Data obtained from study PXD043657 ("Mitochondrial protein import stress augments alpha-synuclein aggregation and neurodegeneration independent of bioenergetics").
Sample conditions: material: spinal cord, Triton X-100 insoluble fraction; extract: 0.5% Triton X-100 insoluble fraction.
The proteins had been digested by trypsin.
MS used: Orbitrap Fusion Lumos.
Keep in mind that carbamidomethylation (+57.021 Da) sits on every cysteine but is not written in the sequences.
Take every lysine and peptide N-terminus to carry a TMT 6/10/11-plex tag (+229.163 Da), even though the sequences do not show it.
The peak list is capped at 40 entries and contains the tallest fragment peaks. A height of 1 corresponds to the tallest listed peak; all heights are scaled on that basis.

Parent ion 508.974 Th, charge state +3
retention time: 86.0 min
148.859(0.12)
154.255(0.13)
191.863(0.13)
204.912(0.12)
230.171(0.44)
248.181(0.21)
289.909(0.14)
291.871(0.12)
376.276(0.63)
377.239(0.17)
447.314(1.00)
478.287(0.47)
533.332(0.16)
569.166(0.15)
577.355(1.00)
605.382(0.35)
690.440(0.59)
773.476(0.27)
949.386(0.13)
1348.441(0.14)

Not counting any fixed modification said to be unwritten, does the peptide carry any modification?
Modifications to report: none.

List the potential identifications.
FTVLTESAAK (prob. 0.99)

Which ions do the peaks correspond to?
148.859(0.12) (unassigned)
154.255(0.13) (unassigned)
191.863(0.13) (unassigned)
204.912(0.12) (unassigned)
230.171(0.44) (intact tag)
248.181(0.21) (unassigned)
289.909(0.14) (unassigned)
291.871(0.12) (unassigned)
376.276(0.63) (y1)
377.239(0.17) (b1)
447.314(1.00) (y2)
478.287(0.47) (b2)
533.332(0.16) (unassigned)
569.166(0.15) (unassigned)
577.355(1.00) (b3)
605.382(0.35) (y4)
690.440(0.59) (b4)
773.476(0.27) (b5-H2O)
949.386(0.13) (unassigned)
1348.441(0.14) (unassigned)

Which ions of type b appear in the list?
b1, b2, b3 and b4.